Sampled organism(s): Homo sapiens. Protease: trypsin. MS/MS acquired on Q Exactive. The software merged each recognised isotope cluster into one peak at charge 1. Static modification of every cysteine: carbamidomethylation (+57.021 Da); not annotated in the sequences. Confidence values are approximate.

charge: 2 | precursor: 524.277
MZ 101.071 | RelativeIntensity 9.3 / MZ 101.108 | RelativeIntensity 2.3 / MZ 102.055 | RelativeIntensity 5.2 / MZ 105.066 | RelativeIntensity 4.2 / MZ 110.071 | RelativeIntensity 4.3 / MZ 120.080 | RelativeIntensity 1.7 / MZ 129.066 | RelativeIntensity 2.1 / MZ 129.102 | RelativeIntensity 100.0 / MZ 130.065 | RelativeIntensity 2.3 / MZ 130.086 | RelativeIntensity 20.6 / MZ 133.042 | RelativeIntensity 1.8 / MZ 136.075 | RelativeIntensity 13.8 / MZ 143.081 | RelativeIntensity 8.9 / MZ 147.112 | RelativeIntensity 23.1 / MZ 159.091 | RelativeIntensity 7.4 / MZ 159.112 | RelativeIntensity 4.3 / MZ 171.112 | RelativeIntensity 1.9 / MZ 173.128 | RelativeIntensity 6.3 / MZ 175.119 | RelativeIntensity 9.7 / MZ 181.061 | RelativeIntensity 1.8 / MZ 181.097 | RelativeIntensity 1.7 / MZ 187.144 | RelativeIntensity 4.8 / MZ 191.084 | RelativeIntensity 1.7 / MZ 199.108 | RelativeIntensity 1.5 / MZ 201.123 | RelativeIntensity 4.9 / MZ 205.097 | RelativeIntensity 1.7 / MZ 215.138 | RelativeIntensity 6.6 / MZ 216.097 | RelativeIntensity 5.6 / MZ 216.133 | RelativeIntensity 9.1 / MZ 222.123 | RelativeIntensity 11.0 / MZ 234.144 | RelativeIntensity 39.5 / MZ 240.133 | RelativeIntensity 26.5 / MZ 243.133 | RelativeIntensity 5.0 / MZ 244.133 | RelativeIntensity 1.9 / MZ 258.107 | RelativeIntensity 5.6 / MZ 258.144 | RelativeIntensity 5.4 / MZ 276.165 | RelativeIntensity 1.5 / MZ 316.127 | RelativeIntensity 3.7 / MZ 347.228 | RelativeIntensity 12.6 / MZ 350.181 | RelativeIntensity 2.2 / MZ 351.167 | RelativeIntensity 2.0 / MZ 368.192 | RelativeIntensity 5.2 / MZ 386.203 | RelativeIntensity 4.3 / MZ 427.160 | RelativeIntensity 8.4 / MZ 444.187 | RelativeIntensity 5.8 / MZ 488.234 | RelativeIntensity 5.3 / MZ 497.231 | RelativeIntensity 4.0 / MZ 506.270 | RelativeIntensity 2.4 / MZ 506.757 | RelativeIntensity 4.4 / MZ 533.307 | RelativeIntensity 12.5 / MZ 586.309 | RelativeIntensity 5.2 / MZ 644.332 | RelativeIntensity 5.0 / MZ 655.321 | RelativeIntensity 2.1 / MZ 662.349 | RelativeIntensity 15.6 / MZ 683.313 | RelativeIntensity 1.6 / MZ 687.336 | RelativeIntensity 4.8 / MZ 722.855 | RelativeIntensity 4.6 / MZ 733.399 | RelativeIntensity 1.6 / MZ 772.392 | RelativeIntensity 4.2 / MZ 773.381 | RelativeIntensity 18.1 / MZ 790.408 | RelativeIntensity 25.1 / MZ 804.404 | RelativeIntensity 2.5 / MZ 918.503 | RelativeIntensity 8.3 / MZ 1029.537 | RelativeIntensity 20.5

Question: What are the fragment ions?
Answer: y1 +K (147.112); y2 +S (234.144); y3 +L (347.228); y4 +W (533.307); y5 +E (662.349); y6 +Q (790.408); y7 +K (918.503); b2 +EK (258.144); b3 +Q (386.203); b5²⁺ +EW (351.167); y1-H2O (129.102); y1-NH3 (130.086); y2-H2O (216.133); y5-H2O (644.332); y6-H2O (772.392); y6-NH3 (773.381); b2-H2O (240.133); b3-H2O (368.192); b4-H2O (497.231); b5-H2O (683.313); a1 (102.055); int. LS-CO (173.128); int. LS (201.123); int. QE (258.107); int. EW (316.127); int. QEW (444.187); imm. Q (101.071); imm. K (101.108); imm. W (159.091)

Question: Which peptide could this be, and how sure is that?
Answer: EKQEWLSK
Probability: 99%
Close rivals: none found

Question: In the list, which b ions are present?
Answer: b2, b3 and b5.

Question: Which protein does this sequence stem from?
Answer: Serine/threonine-protein kinase TAO1 (TAOK1, Q7L7X3), residues 580 to 587.

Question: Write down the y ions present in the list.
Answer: y1, y2, y3, y4, y5, y6 and y7.

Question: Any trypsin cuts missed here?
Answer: Cleavage did not occur after K2; the total is 1.